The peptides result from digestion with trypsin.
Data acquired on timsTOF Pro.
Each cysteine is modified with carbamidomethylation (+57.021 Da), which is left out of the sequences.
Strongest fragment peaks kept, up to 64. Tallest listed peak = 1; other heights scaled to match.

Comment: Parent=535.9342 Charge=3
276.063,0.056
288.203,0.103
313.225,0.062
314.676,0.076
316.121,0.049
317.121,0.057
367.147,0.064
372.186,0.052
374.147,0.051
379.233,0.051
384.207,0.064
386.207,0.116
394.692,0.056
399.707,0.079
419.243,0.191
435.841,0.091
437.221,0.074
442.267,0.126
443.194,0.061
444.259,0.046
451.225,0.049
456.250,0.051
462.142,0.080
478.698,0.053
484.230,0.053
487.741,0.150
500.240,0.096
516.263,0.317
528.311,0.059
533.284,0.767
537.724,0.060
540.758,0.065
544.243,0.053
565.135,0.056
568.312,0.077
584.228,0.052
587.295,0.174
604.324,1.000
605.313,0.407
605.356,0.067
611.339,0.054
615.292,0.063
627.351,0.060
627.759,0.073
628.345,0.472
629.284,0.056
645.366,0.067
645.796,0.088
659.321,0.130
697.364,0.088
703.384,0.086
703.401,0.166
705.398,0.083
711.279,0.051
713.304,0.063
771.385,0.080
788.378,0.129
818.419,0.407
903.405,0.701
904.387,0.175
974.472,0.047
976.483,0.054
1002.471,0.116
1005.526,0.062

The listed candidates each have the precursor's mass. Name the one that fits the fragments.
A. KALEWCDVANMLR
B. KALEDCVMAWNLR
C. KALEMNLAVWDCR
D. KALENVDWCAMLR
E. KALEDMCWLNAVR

Best fit: A

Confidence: almost certain
Labelled peaks:
| m/z | ion |
|---|---|
| 288.203 | y2 |
| 419.243 | y3 |
| 533.284 | y4 |
| 604.324 | y5 |
| 703.384 | y6 |
| 818.419 | y7 |
| 313.225 | b3 |
| 442.267 | b4 |
| 628.345 | b5 |
| 314.676 | b5++ |
| 788.378 | b6 |
| 394.692 | b6++ |
| 903.405 | b7 |
| 1002.471 | b8 |
| 516.263 | y4-NH3 |
| 587.295 | y5-NH3 |
| 443.194 | b7-H2O++ |
| 974.472 | a8 |
| 276.063 | internal-CD |
| 462.142 | internal-WCD |